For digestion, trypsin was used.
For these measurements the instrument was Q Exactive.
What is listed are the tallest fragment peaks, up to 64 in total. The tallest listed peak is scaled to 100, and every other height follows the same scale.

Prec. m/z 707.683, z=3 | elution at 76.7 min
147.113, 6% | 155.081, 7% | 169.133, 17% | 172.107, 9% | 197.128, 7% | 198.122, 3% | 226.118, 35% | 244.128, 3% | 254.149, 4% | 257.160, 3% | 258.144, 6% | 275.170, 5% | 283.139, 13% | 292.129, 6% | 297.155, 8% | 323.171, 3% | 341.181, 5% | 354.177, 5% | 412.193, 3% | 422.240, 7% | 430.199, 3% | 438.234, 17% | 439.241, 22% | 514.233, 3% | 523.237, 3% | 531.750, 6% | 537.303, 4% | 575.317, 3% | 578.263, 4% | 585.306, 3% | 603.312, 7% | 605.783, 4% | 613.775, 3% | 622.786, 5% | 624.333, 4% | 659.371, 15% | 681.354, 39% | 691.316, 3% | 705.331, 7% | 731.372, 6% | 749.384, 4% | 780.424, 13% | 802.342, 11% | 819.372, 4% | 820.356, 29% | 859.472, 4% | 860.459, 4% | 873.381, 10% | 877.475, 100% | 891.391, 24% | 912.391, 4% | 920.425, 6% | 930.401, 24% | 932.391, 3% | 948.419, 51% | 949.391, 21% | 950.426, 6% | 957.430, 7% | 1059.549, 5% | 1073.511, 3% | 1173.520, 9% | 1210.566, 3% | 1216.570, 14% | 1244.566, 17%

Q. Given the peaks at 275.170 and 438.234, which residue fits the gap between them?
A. Difference 163.064, in line with tyrosine (Y) (residue mass 163.063).

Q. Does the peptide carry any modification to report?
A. Modifications to report: none.

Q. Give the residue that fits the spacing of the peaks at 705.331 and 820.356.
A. The gap is 115.025, which matches aspartate (D), residue mass 115.027.

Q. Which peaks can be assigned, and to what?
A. y1 (147.11), int. GP (155.08), int. PV-CO (169.13), int. PV (197.13), int. PQ-CO (198.12), int. PQ (226.12), int. VGS (244.13), int. PVG (254.15), y2-H2O (257.16), y2-NH3 (258.14), y2 (275.17), int. GPQ (283.14), int. YQ (292.13), int. PQA (297.16), y6^2+ (341.18), int. AGPQ (354.18), b4-H2O (412.19), b4 (430.20), y3 (438.23), y8^2+ (439.24), b10-H2O^2+ (514.23), b10^2+ (523.24), y4 (537.30), b11-H2O^2+ (578.26), int. PVGSVY (603.31), b12-H2O^2+ (613.78), b12^2+ (622.79), y5 (624.33), y6 (681.35), b6 (705.33), y7 (780.42), b7-H2O (802.34), b7 (820.36), y8-H2O (859.47), b8-H2O (873.38), y8 (877.48), b8 (891.39), a9 (920.43), b9-H2O (930.40), b9 (948.42), y10-NH3 (1059.55), b11 (1173.52), a12 (1216.57), b12 (1244.57)

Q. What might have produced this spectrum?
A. ESGRFQDAGPQAPVGSVYQK
Conf.: very strong, 99%

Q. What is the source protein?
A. Drebrin-like protein (DBNL, A0A1D5QI72, Macaca mulatta), residues 250 to 269; it is shared, with other genes numbering 1.